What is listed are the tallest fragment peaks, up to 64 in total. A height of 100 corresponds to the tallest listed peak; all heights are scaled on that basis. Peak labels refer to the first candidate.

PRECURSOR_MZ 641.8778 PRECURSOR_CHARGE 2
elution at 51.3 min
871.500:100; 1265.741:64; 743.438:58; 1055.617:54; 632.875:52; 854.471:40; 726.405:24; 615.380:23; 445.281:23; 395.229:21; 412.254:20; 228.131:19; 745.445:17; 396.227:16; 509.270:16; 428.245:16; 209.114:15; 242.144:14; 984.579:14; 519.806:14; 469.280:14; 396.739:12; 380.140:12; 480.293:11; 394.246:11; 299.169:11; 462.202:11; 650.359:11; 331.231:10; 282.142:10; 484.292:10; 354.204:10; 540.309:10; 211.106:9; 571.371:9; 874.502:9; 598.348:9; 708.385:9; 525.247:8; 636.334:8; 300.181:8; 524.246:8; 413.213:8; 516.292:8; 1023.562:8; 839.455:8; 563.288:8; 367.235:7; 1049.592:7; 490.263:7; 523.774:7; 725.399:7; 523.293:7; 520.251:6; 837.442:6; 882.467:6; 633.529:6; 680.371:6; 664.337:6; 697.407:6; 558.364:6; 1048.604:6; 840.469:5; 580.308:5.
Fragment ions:
331.231 → y3 +LAK
445.281 → y4 +N
558.364 → y5 +L
615.380 → y6 +G
743.438 → y7 +Q
871.500 → y8 +Q
984.579 → y9 +I
1055.617 → y10 +A
228.131 → b2 +QV
299.169 → b3 +A
412.254 → b4 +I
540.309 → b5 +Q
725.399 → b7 +QG
428.245 → y4-17
598.348 → y6-17
726.405 → y7-17
854.471 → y8-17
519.806 → y10-17^2+
211.106 → b2-17
282.142 → b3-17
394.246 → b4-18
395.229 → b4-17
523.293 → b5-17
650.359 → b6-18
632.875 → prec-18^2+
413.213 → internal-QGLN
Best hit: QVAIQQGLNLAK (confident, 99%)
Formula: C56H99N17O17
Monoisotopic mass: 1281.7405 Da
Mass error: +0.4 ppm
Explained intensity: 59%
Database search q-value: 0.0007
Measured neutral mass: 1281.741 Da
Order taken from the database: Q1-V2, L10-K12

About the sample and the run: Taxon: Flavobacterium johnsoniae. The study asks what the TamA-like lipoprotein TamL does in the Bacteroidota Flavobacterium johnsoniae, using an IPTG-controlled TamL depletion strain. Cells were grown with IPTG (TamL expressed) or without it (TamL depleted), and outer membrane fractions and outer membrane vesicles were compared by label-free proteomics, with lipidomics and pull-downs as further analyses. Recorded for this sample: medium: CYE medium. Digestion was done with trypsin. The mass spectrometer was timsTOF Pro.